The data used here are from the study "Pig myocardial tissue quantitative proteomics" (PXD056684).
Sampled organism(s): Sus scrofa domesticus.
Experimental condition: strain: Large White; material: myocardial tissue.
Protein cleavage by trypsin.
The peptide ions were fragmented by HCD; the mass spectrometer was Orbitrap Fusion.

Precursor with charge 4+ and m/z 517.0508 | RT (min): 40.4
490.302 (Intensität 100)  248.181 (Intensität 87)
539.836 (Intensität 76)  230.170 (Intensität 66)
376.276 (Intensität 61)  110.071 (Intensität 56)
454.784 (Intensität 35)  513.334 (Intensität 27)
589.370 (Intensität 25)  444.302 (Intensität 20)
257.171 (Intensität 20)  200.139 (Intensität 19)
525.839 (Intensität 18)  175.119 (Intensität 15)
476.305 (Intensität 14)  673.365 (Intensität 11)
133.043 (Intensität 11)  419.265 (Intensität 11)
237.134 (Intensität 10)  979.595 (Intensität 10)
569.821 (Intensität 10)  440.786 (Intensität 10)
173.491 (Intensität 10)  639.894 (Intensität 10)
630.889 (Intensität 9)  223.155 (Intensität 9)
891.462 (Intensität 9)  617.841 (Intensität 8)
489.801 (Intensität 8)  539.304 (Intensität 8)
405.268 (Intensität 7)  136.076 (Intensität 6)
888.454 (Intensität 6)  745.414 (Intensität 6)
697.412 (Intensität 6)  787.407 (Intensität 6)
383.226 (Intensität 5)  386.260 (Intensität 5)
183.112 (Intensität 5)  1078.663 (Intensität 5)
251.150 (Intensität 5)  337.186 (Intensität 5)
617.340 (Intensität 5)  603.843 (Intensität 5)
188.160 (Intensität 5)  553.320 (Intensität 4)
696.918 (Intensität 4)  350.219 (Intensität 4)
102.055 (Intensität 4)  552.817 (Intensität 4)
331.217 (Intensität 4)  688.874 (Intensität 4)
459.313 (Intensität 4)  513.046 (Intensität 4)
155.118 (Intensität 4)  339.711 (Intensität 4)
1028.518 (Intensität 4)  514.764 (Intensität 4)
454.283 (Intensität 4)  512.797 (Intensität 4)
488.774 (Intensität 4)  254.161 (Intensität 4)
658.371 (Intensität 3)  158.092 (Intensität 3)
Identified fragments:
y1	376.276
y2	513.334
y2++	257.171
y3	673.365
y3++	337.186
y4	787.407
y5	888.454
b3++	419.265
b4++	454.784
b5	979.595
b5++	490.302
b6	1078.663
b6++	539.836
b7++	589.370
b8++	639.894
b9++	696.918
b8-H2O++	630.889
parent-NH3++++	512.797
immonium H	110.071
immonium C(cam)	133.043
immonium Y	136.076
tag ion	230.170
parent-NH3++++ M+1	513.046
Best candidate: [+229.1629]-K[+229.1629]SYAAVVTNC[+57.0215]HK[+229.1629] (near certain)
Theoretical neutral mass: 2064.1759 Da | Mass error: -0.9 ppm | Backbone bonds with an ion: 9 of 11 | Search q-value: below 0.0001 | Measured neutral mass: 2064.174 Da | Residues the ladder does not order: K1-Y3